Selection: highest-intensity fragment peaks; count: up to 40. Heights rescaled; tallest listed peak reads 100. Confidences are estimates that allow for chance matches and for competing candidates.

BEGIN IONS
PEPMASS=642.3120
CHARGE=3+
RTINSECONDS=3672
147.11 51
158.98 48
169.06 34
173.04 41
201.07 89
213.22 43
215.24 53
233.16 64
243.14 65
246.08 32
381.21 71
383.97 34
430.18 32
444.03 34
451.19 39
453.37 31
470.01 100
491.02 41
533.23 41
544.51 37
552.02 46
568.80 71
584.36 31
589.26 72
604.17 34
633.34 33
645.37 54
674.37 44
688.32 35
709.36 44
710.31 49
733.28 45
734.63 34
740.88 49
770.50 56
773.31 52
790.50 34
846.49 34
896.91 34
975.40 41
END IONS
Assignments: 147.11 y1 +K, 381.21 y3 +SM[Oxidation], 709.36 y6 +SQL, 233.16 b2 +TM, 604.17 b5 +Q[Deamidated]EL, 733.28 b6 +E, 846.49 b7 +I, 975.40 b8 +E
Candidate: TMQ[Deamidated]ELEIELQSQLSM[Oxidation]K (prob. 0.95)
Modifications: deamidation on Q3 and oxidation on M15
Precursor mass error: -1.4 ppm
Organism: Homo sapiens
Neutral mass: 1923.914 Da

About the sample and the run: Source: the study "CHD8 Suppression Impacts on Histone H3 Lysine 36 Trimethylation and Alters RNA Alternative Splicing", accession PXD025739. In terms of species, the sample is from Homo sapiens. Recorded for this sample: strain: iPSC-derived neural progenitor line GM8330-8; material: nuclear fraction; treatment: CHD8 immunoprecipitation (antibody NB100-60418, C-terminal); extract: co-immunoprecipitate, in-gel trypsin digest. Protein digestion was performed with trypsin. How were the spectra acquired? On Orbitrap Fusion, using HCD. Low-resolution MS/MS; allow 0.5 m/z on fragment masses.